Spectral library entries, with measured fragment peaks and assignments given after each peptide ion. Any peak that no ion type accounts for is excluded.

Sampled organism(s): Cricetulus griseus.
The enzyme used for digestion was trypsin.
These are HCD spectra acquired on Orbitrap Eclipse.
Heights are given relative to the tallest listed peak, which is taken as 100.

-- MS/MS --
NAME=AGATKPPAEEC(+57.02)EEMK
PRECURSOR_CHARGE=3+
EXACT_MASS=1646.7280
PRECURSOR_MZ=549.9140
610.250 100.0 = y10++
1219.494 86.1 = y10
788.848 31.5 = y14++
1122.426 22.0 = y9
825.309 19.7 = y6
696.266 17.7 = y5
278.152 17.5 = y2
954.346 16.0 = y7
760.337 13.4 = y13++
230.112 11.8 = GAT internal
674.295 11.5 = y11++
Match confidence: 0.99